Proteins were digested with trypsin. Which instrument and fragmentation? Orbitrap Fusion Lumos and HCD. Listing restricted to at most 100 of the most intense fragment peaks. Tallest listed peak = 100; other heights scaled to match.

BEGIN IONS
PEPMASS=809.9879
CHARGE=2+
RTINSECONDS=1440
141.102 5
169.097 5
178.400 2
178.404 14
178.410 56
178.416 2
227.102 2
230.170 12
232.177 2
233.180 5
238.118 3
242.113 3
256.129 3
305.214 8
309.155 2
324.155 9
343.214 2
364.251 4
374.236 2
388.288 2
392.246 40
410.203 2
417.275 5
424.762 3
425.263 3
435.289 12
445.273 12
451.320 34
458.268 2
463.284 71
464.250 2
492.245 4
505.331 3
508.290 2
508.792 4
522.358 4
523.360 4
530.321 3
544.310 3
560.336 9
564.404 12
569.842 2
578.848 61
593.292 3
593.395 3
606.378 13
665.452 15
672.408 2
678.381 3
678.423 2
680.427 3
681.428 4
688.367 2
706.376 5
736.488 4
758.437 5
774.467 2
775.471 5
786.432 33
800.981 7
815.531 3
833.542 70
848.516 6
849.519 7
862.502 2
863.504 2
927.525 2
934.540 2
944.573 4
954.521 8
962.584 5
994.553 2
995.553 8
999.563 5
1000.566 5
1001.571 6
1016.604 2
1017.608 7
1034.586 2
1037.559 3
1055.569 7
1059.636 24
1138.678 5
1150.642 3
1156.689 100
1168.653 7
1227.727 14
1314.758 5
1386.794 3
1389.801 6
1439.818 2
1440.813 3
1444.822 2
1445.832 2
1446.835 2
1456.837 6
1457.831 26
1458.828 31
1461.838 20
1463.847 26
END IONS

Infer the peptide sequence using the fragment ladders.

In neutral form, the 2+ precursor at m/z 809.9879 has a mass of 1617.961 Da.

We read the y series from the C-terminus, starting from water plus a proton (19.018):
y1 451.320: +432.302 = K(+304.21)
y2 564.404: +113.084 = L/I
y3 665.452: +101.048 = T
y4 736.488: +71.036 = A
y5 833.542: +97.054 = P
y6 962.584: +129.042 = E
y7 1059.636: +97.052 = P
y8 1156.689: +97.053 = P
y9 1227.727: +71.038 = A
What is left from the last y ion to MH+: 391.24 = S with the terminal +304.21

b ladder from the N-terminus, baseline proton = 1.007:
b1 392.246: +391.239 = S with the terminal +304.21
b2 463.284: +71.038 = A
b3 560.336: +97.052 = P
b5 786.432: +226.096 = perhaps E + P (order unknown)
b7 954.521: +168.089 = perhaps A + P (order unknown)
b8 1055.569: +101.048 = T
b9 1168.653: +113.084 = L/I
End of the b ladder to MH+ - H2O: 432.30 = K(+304.21)

Matched to (tmtpro)-SAPPEPATLK(tmtpro), 1617.959 Da calc. The masses do not tell L from I, so that choice is not read from the ladders.

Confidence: secure, 99%
Matched peaks: y1 (451.320); y2 (564.404); y3 (665.452); y4 (736.488); y5 (833.542); y5++ (417.275); y6 (962.584); y7 (1059.636); y7++ (530.321); y8 (1156.689); y8++ (578.848); y9 (1227.727); b1 (392.246); b2 (463.284); b3 (560.336); b5 (786.432); b7 (954.521); b8 (1055.569); b9 (1168.653); y5-H2O (815.531); y6-H2O (944.573); y8-H2O (1138.678); y8-H2O++ (569.842); b2-H2O (445.273); b8-H2O (1037.559); b9-H2O (1150.642); a1 (364.251); a2 (435.289); a5 (758.437); parent-H2O++ (800.981); internal AP-CO (141.102); internal AP (169.097); internal PE (227.102); internal PPE (324.155); internal PPEPA (492.245); internal PPEPAT (593.292); intact tag (305.214)